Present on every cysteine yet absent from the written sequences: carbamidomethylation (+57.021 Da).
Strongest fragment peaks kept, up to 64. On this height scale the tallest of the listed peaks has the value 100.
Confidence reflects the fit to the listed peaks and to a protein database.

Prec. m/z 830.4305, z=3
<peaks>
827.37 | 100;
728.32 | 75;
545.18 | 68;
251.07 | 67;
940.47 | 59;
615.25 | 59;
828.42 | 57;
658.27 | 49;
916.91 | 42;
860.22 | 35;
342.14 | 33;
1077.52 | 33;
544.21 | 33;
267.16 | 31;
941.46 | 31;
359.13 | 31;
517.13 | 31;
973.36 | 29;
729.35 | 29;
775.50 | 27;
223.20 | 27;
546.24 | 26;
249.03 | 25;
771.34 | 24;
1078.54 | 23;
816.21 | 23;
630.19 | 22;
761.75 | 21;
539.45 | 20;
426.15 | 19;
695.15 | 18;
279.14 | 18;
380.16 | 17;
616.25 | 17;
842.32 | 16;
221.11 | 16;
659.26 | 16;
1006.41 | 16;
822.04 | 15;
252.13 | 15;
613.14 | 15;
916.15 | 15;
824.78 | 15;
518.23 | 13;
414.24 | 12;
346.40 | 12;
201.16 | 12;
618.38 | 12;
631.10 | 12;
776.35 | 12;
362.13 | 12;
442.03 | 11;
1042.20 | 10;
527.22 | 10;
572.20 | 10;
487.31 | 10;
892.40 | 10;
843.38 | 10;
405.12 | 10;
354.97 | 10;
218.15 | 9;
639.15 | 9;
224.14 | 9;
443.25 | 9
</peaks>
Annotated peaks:
359.13 y3 +PSR
487.31 y4 +Q
544.21 y5 +G
615.25 y6 +A
728.32 y7 +I
827.37 y8 +V
414.24 y8^2+
940.47 y9 +L
1077.52 y10 +H
539.45 y10^2+
860.22 y16^2+
916.91 y17^2+ +L
279.14 b2 +MF
545.18 b4 +EH
658.27 b5 +I
771.34 b6 +L
842.32 b7 +A
775.50 b13^2+
342.14 y3-NH3
251.07 a2
380.16 a3
517.13 a4 or b13^3+
527.22 y5-NH3 or b4-H2O
973.36 b17^2+ or y18^2+
546.24 b4 isotope
616.25 y6 isotope
659.26 b5 isotope
729.35 y7 isotope
828.42 y8 isotope
843.38 b7 isotope
941.46 y9 isotope
1078.54 y10 isotope
Top hit: MFEHILAQQDAQHLVIAGQPSR
P(correct): 99%
Close rivals: none
Error: +2.1 ppm
Backbone bonds with an ion: 13 of 21
Protein: Polyketide synthase PksM (pksM, P40872)
Organism: Bacillus subtilis
Neutral mass: 2488.270 Da
Residues whose order the peaks leave open: M1-F2, E3-H4, Q8-Q12, P20-R22

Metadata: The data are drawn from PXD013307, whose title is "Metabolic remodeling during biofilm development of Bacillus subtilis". Sample: Bacillus subtilis subsp. subtilis NCIB 3610 = ATCC 6051 = DSM 10. Sample conditions: strain: NCIB 3610; material: pellicle biofilm cells; time: 28 h. Proteolytic enzyme: trypsin. Peptide fragmentation: HCD. Fragment tolerance: 0.5 m/z.